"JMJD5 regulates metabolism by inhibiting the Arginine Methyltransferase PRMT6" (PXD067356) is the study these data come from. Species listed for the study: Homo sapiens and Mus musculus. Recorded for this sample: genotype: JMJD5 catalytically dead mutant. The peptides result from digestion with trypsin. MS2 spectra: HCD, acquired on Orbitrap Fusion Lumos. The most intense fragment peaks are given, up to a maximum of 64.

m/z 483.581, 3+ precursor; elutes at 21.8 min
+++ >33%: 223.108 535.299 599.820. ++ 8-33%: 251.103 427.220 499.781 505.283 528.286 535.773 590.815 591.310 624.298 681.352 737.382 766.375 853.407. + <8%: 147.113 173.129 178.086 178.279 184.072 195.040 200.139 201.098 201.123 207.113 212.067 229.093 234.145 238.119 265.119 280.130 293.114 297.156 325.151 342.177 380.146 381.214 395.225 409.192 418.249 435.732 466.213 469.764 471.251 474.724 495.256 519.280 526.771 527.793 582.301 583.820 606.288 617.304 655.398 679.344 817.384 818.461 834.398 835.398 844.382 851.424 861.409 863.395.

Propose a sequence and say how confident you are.
SYEAYYARARAK 0.99

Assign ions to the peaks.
{"147.11": "y1", "200.14": "y2-18", "201.12": "y2-17", "223.11": "a2", "251.10": "b2", "265.12": "internal-YE-28", "293.11": "internal-YE", "380.15": "b3", "418.25": "y7^2", "499.78": "y8^2", "535.30": "y9^2", "590.82": "y10-18^2", "591.31": "y10-17^2", "599.82": "y10^2", "655.40": "y6-17", "681.35": "y11^2", "818.46": "y7-17"}

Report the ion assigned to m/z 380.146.
The peak at m/z 380.146 is assigned to b3, which represents the first 3 residues (SYE), charge 1+.